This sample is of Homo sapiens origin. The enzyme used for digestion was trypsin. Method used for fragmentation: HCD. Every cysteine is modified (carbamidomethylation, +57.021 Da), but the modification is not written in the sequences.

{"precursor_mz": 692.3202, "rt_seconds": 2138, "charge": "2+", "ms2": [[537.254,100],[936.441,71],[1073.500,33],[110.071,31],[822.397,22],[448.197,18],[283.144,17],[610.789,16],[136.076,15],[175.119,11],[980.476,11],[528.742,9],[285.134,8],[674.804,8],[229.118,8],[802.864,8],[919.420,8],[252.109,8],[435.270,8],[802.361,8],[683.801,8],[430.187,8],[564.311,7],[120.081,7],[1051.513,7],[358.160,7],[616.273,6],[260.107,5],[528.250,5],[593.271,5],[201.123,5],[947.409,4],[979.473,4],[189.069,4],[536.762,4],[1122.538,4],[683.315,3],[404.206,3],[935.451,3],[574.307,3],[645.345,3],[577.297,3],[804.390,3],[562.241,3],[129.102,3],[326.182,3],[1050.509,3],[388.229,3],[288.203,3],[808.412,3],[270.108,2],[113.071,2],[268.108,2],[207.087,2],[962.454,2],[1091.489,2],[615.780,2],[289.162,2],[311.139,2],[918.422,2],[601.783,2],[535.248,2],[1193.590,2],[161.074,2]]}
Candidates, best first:
- YFHNQ[Deamidated]EEFLR - 99%
Mods: deamidation on Q5
Chemical formula: C64H86N16O19
Calculated mass: 1382.6255 Da
Backbone bonds with an ion: 8 of 9
Protein: HLA class II histocompatibility antigen, DR beta 3 chain (HLA-DRB3, P79483)
Neutral mass: 1382.626 Da
Order not shown by the fragments: Q5-E6
Fragment annotation: 537.254 = y(8)++ | 936.441 = y(7) | 1073.500 = y(8) | 110.071 = immonium H | 822.397 = y(6) | 448.197 = b(3) | 283.144 = a(2) | 610.789 = y(9)++ | 136.076 = immonium Y | 175.119 = y(1) | 528.742 = y(8)-NH3++ | 285.134 = int(FH) | 919.420 = y(7)-NH3 | 252.109 = int(HN) | 435.270 = y(3) | 683.801 = p-NH3++ | 430.187 = b(3)-H2O | 564.311 = y(4) | 120.081 = immonium F | 528.250 = y(8)-H2O++ | 683.315 = p-H2O++ | 804.390 = y(6)-H2O | 562.241 = b(4) | 288.203 = y(2) | 311.139 = b(2) | 601.783 = y(9)-H2O++